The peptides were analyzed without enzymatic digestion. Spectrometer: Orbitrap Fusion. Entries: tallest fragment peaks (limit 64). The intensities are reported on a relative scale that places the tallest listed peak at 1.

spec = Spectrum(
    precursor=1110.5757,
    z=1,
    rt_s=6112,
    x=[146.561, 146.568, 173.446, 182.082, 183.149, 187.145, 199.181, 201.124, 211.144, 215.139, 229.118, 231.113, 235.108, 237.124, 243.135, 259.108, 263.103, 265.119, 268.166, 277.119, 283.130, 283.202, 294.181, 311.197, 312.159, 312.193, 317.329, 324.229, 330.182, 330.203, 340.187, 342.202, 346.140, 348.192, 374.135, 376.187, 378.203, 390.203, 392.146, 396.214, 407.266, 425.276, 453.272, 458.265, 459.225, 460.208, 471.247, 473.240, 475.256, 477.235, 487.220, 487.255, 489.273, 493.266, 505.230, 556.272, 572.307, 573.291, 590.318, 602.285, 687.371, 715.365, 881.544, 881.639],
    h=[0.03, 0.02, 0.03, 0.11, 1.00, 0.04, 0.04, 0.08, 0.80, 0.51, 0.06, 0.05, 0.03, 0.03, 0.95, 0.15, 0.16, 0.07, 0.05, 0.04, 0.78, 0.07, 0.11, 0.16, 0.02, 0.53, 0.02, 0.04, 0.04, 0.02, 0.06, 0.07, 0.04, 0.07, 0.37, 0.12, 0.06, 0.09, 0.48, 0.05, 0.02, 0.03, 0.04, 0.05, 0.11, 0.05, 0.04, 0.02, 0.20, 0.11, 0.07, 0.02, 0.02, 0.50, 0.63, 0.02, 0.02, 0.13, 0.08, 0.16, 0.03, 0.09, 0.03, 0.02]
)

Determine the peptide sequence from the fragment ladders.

Precursor (1+) at m/z 1110.5757: neutral mass 1109.568 Da.

y fragments, read from the C-terminus, starting with one water and one proton (19.018):
y1 182.082: +163.064 = Y
y2 283.130: +101.048 = T
y3 396.214: +113.084 = L/I
y4 493.266: +97.052 = P
Gap from the last y ion to MH+: 617.31 = an unassigned stretch

b ions in order from the N-terminus, measured from a proton (1.007):
b2 243.135: +242.128 = a gap that may be E + L/I, or K + N (this step gives no order)
b3 390.203: +147.068 = F
b4 505.230: +115.027 = D
b6 715.365: +210.135 = a gap that may be L/I + P (this step gives no order)
Between the last b ion and the whole peptide (MH+ - H2O): 377.20 = an unassigned stretch

Between the cleavages of b 505.230 and y 493.266, by the precursor mass: 113.09 = L/I

That gives <242.128>FDLPLTY; these steps do not settle the rest. Leu and Ile weigh the same, so both are written L.

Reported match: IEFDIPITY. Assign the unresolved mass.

- IE: calculated 242.127, observed 242.128
Total: 1109.564 Da calculated, 1109.568 Da from the precursor.

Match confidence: secure
Explained peaks:
- y1+, 182.082
- int(IP-CO), 183.149
- int(DI-CO), 201.124
- int(IP), 211.144
- a2+, 215.139
- int(DI), 229.118
- int(FD-CO), 235.108
- b2+, 243.135
- int(EF-H2O), 259.108
- int(FD), 263.103
- y2-H2O+, 265.119
- int(EF), 277.119
- y2+, 283.130
- int(PIT-H2O), 294.181
- int(PIT), 312.193
- int(IPI), 324.229
- int(EFD-H2O), 374.135
- int(FDI), 376.187
- y3-H2O+, 378.203
- b3+, 390.203
- int(EFD), 392.146
- y3+, 396.214
- int(IPIT), 425.276
- int(FDIP), 473.240
- y4-H2O+, 475.256
- a4+, 477.235
- b4-H2O+, 487.220
- y4+, 493.266
- b4+, 505.230
- a6+, 687.371
- b6+, 715.365